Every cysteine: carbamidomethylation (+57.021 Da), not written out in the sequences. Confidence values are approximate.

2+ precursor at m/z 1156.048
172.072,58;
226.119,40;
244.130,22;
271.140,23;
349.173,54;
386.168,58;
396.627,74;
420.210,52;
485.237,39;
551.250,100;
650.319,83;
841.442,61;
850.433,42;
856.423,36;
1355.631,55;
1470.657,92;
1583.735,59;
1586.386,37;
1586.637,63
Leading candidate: GNVDVDKLN[+0.9840]GDWFSIVMASDK (secure)
Molecular formula: C101H155N25O35S; Share of listed intensity explained: 80%; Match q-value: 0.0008; Source protein: Alpha-2u globulin (Mup5, Q9JJI2); Location: 27-47; Taxon: Rattus norvegicus; Precursor neutral mass: 2310.081 Da; Order taken from the database: G1-N2, G10-F13, S14-I15, S19-K21
Matched peaks:
172.072	b2
244.130	y2-H2O
271.140	b3
349.173	y3
386.168	b4
420.210	y4
485.237	b5
551.250	y5
650.319	y6
841.442	b8
850.433	y8
856.423	y15++
1355.631	y12
1470.657	y13
1583.735	y14

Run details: Sample origin: Rattus norvegicus. Proteolysis was carried out with trypsin.